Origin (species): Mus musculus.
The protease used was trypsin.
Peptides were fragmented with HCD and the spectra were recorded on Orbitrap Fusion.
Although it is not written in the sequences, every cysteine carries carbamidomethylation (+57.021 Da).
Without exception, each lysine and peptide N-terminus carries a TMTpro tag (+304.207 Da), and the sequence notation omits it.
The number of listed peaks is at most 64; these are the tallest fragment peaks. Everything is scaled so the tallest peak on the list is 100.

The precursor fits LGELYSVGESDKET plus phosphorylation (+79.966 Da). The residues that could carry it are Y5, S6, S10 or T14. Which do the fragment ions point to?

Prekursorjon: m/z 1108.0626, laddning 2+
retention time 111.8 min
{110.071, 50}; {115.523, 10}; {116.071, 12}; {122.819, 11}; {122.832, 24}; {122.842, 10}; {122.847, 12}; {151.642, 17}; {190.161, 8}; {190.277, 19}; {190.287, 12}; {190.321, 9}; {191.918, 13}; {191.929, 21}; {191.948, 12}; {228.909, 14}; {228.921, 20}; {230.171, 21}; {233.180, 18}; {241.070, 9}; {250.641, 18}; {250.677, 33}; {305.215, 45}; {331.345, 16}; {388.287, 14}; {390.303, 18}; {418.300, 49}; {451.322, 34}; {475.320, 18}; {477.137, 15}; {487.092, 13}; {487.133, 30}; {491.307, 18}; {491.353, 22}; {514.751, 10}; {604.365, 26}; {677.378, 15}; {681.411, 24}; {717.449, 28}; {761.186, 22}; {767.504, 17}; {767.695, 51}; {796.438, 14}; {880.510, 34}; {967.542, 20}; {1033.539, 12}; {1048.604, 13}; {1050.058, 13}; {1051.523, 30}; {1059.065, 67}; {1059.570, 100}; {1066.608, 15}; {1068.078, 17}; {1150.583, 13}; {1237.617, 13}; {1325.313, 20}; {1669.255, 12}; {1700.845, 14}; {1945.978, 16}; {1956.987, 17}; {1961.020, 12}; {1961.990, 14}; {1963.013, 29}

The assignment to S10 agrees with b6+ at 967.542 and b7+ at 1066.608, while the assignment to S6 does not. Checked against y3+ at 681.411 and y4+ at 796.438: S10 fits, no fit for T14. Placement on S10 fits b5+ at 880.510, b6+ at 967.542 and b7+ at 1066.608; placement on Y5 does not. The peptide is LGELYSVGES[Phospho]DKET, with the modification on S10.

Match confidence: very high, 99%
Interpreted peaks: cleaved tag at 305.215, a1+ at 390.303, b1+ at 418.300, b2+ at 475.320, b3+ at 604.365, internal DKE at 677.378, y3+ at 681.411, b4+ at 717.449, y4+ at 796.438, b5+ at 880.510, b6+ at 967.542, b7-H2O+ at 1048.604, y7-H3PO4+ at 1051.523, parent-H3PO4++ at 1059.065, parent-H3PO4++ isotope at 1059.570, b7+ at 1066.608, y8-H3PO4+ at 1150.583, y9-H3PO4+ at 1237.617